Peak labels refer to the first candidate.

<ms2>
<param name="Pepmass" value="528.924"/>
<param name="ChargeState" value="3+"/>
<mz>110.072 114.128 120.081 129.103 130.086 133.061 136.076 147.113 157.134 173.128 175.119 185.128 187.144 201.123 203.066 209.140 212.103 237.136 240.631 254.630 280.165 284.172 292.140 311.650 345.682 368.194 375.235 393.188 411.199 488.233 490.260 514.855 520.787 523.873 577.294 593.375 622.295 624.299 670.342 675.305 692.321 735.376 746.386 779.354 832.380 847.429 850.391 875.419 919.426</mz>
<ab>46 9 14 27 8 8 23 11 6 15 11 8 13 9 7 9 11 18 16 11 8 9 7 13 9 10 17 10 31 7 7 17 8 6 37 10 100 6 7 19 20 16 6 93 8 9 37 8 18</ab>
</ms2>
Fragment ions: 110.07 -> Imm-H, 157.13 -> internal-LA-CO, 173.13 -> internal-LS-CO, 175.12 -> y1, 185.13 -> internal-LA, 201.12 -> internal-LS, 203.07 -> internal-SD, 209.14 -> a2, 212.10 -> internal-PN, 237.14 -> b2, 254.63 -> b5^2, 311.65 -> b6^2, 368.19 -> b7^2, 375.24 -> y3, 393.19 -> b4-H2O, 411.20 -> b4, 490.26 -> y4, 577.29 -> y5, 622.30 -> b6, 692.32 -> y6, 735.38 -> b7, 779.35 -> y7, 832.38 -> y8-H2O, 850.39 -> y8
Leading candidate: HVSSPNLASDSDLSR (0.99)
Chemical formula: C64H105N21O26
Theoretical neutral mass: 1583.7540 Da
Intensity explained: 66%
Backbone bonds with an ion: 11 of 14
Observed mass: 1583.750 Da

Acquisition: Sample origin: Mus musculus. The sample: material: brain. Proteins were digested with trypsin. Instrument used: Q Exactive.